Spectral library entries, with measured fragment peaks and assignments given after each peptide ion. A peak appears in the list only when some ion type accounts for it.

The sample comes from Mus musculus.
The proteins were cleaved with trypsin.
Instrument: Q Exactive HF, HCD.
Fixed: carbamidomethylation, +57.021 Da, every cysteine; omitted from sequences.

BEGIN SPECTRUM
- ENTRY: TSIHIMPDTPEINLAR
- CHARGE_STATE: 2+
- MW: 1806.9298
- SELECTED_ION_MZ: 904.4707
# Mass int annotation
158.092 34 y1-NH3
175.118 321 y1
189.086 35 b2
213.086 33 internal-PD
215.137 30 internal-EI-CO
223.154 153 internal-IH-CO
243.132 26 internal-EI
251.149 215 internal-IH
284.158 37 b3-H2O
338.181 25 internal-SIH
364.232 51 internal-IHI
382.186 53 internal-HIM
411.233 213 a4
421.217 43 b4-H2O
439.228 758 b4
473.280 20 y4
524.316 172 a5
534.300 62 b5-H2O
552.311 532 b5
586.365 49 y5
655.358 41 a6
665.340 48 b6-H2O
683.352 172 b6
753.888 99 y13++
812.460 87 y7
913.506 353 y8
1011.505 20 y9-NH3
1028.532 59 y9
1108.561 38 y10-NH3
1125.585 999 y10
1238.619 30 y11-H2O
1239.604 28 y11-NH3
1256.625 788 y11
1335.652 20 b12
1369.709 300 y12
1506.761 41 y13
END SPECTRUM
Confidence: firm

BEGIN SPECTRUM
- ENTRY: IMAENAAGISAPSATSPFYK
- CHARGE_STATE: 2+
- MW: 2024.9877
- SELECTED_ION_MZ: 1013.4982
# Mass int annotation
129.102 35 y1-H2O
136.075 44 imm(Y)
147.112 44 y1
186.086 68 internal-NA
201.086 89 internal-AE
203.084 45 internal-MA
217.136 260 a2
242.149 34 internal-AGI
244.091 44 internal-EN
245.130 290 b2
257.123 52 internal-NAA
297.119 59 internal-AEN-H2O
310.175 133 y2
314.145 65 internal-NAAG
315.128 197 internal-AEN
316.167 180 b3
332.126 87 internal-MAE
357.175 36 internal-PSAT
386.165 151 internal-AENA
408.188 58 internal-PFY
417.215 34 a4
444.204 39 internal-PSATS
445.211 72 b4
446.169 71 internal-MAEN
495.220 40 internal-SPFY
542.225 156 b5-NH3
554.295 716 y4
559.251 54 b5
602.292 37 a6
612.278 41 b6-H2O
613.263 127 b6-NH3
630.290 135 b6
641.327 260 y5
684.300 66 b7-NH3
701.324 56 b7
741.320 110 b8-NH3
742.380 147 y6
758.347 97 b8
813.412 94 y7
854.407 35 b9-NH3
871.428 40 b9
900.444 49 y8
979.486 51 y9-H2O
997.495 999 y9
1068.532 317 y10
1137.554 43 y11-H2O
1155.563 913 y11
1268.648 163 y12
1307.660 37 y13-H2O
1325.668 627 y13
1396.704 411 y14
1467.741 148 y15
1581.784 108 y16
END SPECTRUM
Confidence: firm

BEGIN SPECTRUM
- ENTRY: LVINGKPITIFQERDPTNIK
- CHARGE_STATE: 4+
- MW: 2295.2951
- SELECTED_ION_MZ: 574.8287
# Mass int annotation
120.080 262 imm(F)
129.102 970 y1-H2O
130.086 275 y1-NH3
147.112 463 y1
185.164 999 a2
213.159 370 b2
260.195 74 y2
300.167 67 internal-NGK
312.190 70 internal-PIT
572.338 306 y5
624.321 57 y10++
657.693 70 y17+++
731.386 130 y12++
836.454 688 y14++
929.011 74 y16++
1100.569 213 y9
1247.634 81 y10
1461.762 49 y12
END SPECTRUM
Confidence: firm

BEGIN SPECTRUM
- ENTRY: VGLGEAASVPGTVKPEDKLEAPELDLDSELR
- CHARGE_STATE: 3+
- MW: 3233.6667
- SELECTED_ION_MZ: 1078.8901
# Mass int annotation
129.102 252 a2
171.112 71 internal-GL
175.118 135 y1
187.070 48 internal-GE
201.122 55 internal-TV
215.137 63 internal-LE-CO
228.133 49 internal-GLG
243.132 47 internal-LE
258.107 87 internal-GEA
288.201 132 y2
327.201 67 b4
337.185 60 internal-KPE-H2O
355.196 112 internal-KPE
357.175 94 internal-GLGE
428.249 65 a5
456.242 51 b5
483.291 146 internal-PGTVK
504.277 156 y4
527.281 59 b6
593.797 47 y10++
598.320 71 b7
667.340 120 b8-H2O
685.354 50 b8
732.386 116 y6
766.407 133 b9-H2O
784.414 71 b9
847.412 59 y7
984.988 63 y17++
1049.033 79 y18++
1073.224 56 precursor-NH3+++
1186.590 422 y10
1194.638 71 b24++
1217.130 62 y22-H2O++
1226.130 999 y22++
1257.630 168 y11
1275.668 81 y23++
1276.165 140 y23++ isotope
1319.179 213 y24++
1354.699 202 y25++
1386.666 131 y12
1390.215 135 y26++
1483.246 52 y28++
1499.751 79 y13
1627.855 73 y14
1968.966 179 y17
END SPECTRUM
Confidence: firm